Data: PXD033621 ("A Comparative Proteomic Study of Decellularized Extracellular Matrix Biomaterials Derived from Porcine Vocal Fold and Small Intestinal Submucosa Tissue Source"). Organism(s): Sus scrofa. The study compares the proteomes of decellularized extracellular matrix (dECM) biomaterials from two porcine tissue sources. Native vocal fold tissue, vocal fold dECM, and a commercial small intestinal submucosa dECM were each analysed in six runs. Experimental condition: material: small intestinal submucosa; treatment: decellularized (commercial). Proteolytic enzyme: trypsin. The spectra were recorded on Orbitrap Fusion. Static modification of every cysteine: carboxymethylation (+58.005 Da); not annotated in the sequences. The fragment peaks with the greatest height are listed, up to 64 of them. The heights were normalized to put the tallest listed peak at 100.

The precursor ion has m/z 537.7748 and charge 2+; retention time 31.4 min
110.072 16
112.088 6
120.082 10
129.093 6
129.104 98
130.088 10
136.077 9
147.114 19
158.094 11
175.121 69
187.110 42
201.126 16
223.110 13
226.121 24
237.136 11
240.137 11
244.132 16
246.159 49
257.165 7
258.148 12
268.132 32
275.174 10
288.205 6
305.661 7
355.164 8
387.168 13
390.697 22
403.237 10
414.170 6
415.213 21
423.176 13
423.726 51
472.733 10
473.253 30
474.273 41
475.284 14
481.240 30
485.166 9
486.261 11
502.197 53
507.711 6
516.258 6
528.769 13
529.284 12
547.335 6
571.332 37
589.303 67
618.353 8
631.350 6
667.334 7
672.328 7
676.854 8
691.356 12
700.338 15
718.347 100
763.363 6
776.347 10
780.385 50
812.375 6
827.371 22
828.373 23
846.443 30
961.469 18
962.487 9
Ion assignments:
y1 +R	175.121
y3 +LD	403.237
y4 +A	474.273
y5 +N[Deamidated]	589.303
y6 +E	718.347
y7 +K	846.443
y7++	423.726
y8 +D	961.469
y8++	481.240
b4	486.261
b6 +N[Deamidated]A	672.328
y1-NH3	158.094
y6-H2O	700.338
y7-NH3++	415.213
a2	201.126
imm. R-NH3	112.088
Shortlist:
1) LDKEN[Deamidated]ALDR, low
2) LDKEN[Deamidated]AIDR, low